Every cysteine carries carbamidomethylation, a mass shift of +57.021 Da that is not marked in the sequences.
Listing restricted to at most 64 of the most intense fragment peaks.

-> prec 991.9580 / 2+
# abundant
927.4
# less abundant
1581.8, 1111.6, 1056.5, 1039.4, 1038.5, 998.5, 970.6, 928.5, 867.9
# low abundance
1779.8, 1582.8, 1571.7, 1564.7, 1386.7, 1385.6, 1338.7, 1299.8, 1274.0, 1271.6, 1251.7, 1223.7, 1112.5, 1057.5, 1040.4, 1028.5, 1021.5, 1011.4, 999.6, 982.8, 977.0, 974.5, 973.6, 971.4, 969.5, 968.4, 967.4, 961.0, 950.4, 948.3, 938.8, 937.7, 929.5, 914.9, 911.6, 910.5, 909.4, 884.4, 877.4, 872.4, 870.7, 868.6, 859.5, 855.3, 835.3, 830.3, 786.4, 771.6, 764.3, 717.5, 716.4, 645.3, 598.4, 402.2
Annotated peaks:
402.2,y4
645.3,y7
716.4,y8
830.3,y9
927.4,y10
998.5,y11
1111.6,y12
1271.6,y13
1385.6,y14
1571.7,y15
786.4,y15 2+
867.9,y16 2+
598.4,b4
872.4,b6
1056.5,b8
1338.7,b11
1581.8,b14
1779.8,b16
909.4,y10-H2O
855.3,b6-NH3
967.4,b7-H2O
968.4,b7-NH3
1038.5,b8-H2O
1039.4,b8-NH3
1564.7,b14-NH3
1028.5,a8
717.5,y8 M+1
928.5,y10 M+1
999.6,y11 M+1
1040.4,b8-NH3 M+1
1057.5,b8 M+1
1112.5,y12 M+1
1386.7,y14 M+1
1582.8,b14 M+1
Interpretation: TFYWNCLAPNAGGEPTGK 0.99
PTMs: only the fixed ones | Explained intensity: 77% | Bond coverage: 12 of 17 | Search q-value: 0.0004 | Precursor neutral mass: 1981.901 Da | Specificity: one end was not made by the enzyme

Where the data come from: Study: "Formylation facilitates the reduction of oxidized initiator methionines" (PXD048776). organism=Escherichia coli. Conditions of this sample: method: C18 nanoLC, Orbitrap Fusion Lumos, positive mode, DDA CID. The protease here was trypsin. Frag. method: CID. Fragments were measured at unit resolution, so match them within 0.5 m/z.